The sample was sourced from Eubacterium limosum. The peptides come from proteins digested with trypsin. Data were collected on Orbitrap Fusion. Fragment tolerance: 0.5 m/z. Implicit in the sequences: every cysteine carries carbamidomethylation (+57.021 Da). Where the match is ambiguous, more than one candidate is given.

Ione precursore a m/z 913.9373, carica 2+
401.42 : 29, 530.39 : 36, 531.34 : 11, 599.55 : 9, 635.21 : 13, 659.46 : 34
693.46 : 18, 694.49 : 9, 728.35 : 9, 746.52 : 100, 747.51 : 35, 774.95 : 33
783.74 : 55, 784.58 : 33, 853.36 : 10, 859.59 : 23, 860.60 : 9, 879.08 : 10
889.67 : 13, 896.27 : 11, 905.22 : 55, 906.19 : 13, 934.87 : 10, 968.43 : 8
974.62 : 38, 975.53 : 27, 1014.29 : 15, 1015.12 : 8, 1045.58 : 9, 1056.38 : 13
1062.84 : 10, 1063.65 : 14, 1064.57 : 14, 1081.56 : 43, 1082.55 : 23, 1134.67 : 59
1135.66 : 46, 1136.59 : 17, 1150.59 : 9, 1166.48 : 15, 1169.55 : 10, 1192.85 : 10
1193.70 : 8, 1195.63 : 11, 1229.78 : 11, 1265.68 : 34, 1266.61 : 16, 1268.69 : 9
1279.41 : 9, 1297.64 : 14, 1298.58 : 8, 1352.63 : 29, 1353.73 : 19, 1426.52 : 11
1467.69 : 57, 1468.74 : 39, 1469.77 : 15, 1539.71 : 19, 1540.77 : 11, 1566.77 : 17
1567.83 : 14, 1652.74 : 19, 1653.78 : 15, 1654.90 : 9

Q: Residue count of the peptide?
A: It contains 15 residues.

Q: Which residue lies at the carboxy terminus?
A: Arginine, written R.

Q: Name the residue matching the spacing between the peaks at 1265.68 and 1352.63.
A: Observed difference: 86.95. Matching residue: serine (S). Residue mass: 87.03.

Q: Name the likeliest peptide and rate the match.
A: FIVDSMCDISEEILR [confident]

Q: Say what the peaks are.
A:
401.42: y3
530.39: y4
659.46: y5
746.52: y6
859.59: y7
974.62: y8
1134.67: y9
1265.68: y10
1352.63: y11
1467.69: y12
1566.77: y13
693.46: b6
853.36: b7
968.43: b8
1081.56: b9
1297.64: b11
1426.52: b12
1539.71: b13
1652.74: b14
774.95: y13-H2O(2+)
1150.59: b10-H2O
905.22: prec-H2O(2+)
531.34: y4 isotope
694.49: b6 isotope
747.51: y6 isotope
860.60: y7 isotope
975.53: y8 isotope
1082.55: b9 isotope
1135.66: y9 isotope
1266.61: y10 isotope
1298.58: b11 isotope
1353.73: y11 isotope
1468.74: y12 isotope
1540.77: b13 isotope
1567.83: y13 isotope
1653.78: b14 isotope